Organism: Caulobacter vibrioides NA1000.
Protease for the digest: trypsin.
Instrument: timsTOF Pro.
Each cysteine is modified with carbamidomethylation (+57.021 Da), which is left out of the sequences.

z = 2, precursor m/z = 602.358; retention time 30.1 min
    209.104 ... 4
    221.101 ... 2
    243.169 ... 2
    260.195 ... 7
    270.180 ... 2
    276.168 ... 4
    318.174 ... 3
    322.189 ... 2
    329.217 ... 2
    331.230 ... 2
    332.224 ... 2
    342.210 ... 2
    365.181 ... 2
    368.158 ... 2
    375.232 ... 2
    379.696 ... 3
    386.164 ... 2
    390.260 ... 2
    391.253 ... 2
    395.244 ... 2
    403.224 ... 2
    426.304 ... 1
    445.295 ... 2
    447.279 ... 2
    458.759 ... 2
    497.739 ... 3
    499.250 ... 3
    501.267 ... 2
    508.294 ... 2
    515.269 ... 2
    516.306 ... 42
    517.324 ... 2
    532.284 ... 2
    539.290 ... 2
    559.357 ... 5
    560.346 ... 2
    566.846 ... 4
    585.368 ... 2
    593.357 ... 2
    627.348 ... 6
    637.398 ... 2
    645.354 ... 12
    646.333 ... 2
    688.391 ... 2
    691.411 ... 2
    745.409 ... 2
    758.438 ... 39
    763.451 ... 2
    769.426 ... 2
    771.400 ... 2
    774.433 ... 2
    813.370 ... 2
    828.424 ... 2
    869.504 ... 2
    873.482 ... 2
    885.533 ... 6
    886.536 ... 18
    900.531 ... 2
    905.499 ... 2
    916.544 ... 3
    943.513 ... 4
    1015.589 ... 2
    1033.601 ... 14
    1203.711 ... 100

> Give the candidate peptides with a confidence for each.
1. AVFKLEGQALK (confidence 99%)

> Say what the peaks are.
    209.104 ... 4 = none
    221.101 ... 2 = none
    243.169 ... 2 = y2-NH3+
    260.195 ... 7 = y2+
    270.180 ... 2 = none
    276.168 ... 4 = int FK
    318.174 ... 3 = none
    322.189 ... 2 = none
    329.217 ... 2 = none
    331.230 ... 2 = y3+
    332.224 ... 2 = none
    342.210 ... 2 = none
    365.181 ... 2 = none
    368.158 ... 2 = none
    375.232 ... 2 = none
    379.696 ... 3 = none
    386.164 ... 2 = int EGQA
    390.260 ... 2 = none
    391.253 ... 2 = none
    395.244 ... 2 = none
    403.224 ... 2 = none
    426.304 ... 1 = none
    445.295 ... 2 = none
    447.279 ... 2 = none
    458.759 ... 2 = none
    497.739 ... 3 = none
    499.250 ... 3 = none
    501.267 ... 2 = none
    508.294 ... 2 = y9-H2O++
    515.269 ... 2 = none
    516.306 ... 42 = y5+
    517.324 ... 2 = none
    532.284 ... 2 = none
    539.290 ... 2 = none
    559.357 ... 5 = b5+
    560.346 ... 2 = none
    566.846 ... 4 = y10++
    585.368 ... 2 = none
    593.357 ... 2 = p-H2O++
    627.348 ... 6 = y6-H2O+
    637.398 ... 2 = none
    645.354 ... 12 = y6+
    646.333 ... 2 = none
    688.391 ... 2 = b6+
    691.411 ... 2 = none
    745.409 ... 2 = none
    758.438 ... 39 = y7+
    763.451 ... 2 = none
    769.426 ... 2 = none
    771.400 ... 2 = none
    774.433 ... 2 = none
    813.370 ... 2 = none
    828.424 ... 2 = none
    869.504 ... 2 = y8-NH3+
    873.482 ... 2 = b8+
    885.533 ... 6 = none
    886.536 ... 18 = y8+
    900.531 ... 2 = none
    905.499 ... 2 = none
    916.544 ... 3 = none
    943.513 ... 4 = none
    1015.589 ... 2 = y9-H2O+
    1033.601 ... 14 = y9+
    1203.711 ... 100 = p+

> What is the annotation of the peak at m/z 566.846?
mz=566.846; ion=y10++; description=the last 10 residues (VFKLEGQALK), charge 2+

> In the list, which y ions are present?
y2, y3, y5, y6, y7, y8, y9 and y10.

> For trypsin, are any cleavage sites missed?
1 missed: after K4.

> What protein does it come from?
Thiol:disulfide interchange protein DsbD (CCNA_00217, A0A0H3C693), residues 190 to 200.